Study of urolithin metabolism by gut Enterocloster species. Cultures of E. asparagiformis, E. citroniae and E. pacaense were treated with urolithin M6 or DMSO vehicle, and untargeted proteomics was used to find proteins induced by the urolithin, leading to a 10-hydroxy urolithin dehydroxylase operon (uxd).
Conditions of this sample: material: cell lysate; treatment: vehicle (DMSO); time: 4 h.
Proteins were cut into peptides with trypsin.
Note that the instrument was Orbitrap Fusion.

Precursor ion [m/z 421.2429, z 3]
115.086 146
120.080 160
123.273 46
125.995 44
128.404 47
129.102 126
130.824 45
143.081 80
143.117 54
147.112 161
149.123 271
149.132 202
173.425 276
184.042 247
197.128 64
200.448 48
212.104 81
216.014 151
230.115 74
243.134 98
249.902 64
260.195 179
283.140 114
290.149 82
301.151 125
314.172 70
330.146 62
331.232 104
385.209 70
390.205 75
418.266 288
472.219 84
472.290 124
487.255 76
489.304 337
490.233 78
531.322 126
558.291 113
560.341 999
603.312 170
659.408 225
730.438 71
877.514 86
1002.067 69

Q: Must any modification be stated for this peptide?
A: No, there is none to report.

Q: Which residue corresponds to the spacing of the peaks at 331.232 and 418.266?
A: Peak-to-peak difference 87.034; matches serine (S), residue mass 87.032.

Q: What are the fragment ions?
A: y1 147.112; y2 260.195; y3 331.232; y4 418.266; y5 489.304; y6 560.341; y7 659.408; y8 730.438; y9 877.514; b2 143.081; b4 385.209; b6 603.312; y1-H2O 129.102; a2 115.086; internal AAS-H2O 212.104; internal AAS 230.115; internal LE 243.134; internal AASA 301.151; internal ALE 314.172; internal LEF 390.205; imm(F) 120.080

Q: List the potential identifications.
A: AALEFAVAASALK (secure, 99%)

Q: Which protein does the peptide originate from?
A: 2-dehydro-3-deoxygluconokinase (ABID13_001087, A0A3E2VLF0, Enterocloster citroniae), residues 302 to 314; it is shared, with other genes numbering 2.